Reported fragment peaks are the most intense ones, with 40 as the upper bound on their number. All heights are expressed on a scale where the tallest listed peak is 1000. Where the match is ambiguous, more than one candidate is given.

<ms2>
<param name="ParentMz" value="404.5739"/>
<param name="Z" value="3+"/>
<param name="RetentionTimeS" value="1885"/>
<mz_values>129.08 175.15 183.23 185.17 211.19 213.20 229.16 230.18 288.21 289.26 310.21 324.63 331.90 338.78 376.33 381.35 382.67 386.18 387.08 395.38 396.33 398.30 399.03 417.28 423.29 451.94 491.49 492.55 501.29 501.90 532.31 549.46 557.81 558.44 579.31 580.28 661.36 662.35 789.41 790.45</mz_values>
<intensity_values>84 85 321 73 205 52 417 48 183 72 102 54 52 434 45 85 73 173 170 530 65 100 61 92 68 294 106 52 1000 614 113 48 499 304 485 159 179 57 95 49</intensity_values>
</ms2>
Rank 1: PLVIKEDELR - almost certain, 99%
Modified residues: none
Theoretical neutral mass: 1210.6921 Da
Matched intensity: 52%
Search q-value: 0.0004
Precursor neutral mass: 1210.700 Da
Specificity: one end was not made by the enzyme
Order not fixed by the main ion series: none
Fragment ions: 175.15 y1; 183.23 a2; 211.19 b2; 288.21 y2; 310.21 b3; 395.38 y6^2; 398.30 b7^2; 417.28 y3; 423.29 b4; 451.94 y7^2; 501.29 y8^2; 532.31 y4; 557.81 y9^2; 661.36 y5; 662.35 y5 13C; 789.41 y6; 790.45 y6 13C

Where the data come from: Conditions of this sample: run type: standard; material: synthetic tryptic peptide pool. MS2 spectra: CID, acquired on Orbitrap Fusion ETD. Expect fragment mass errors of up to 0.5 m/z. The sample consists of synthetic peptides.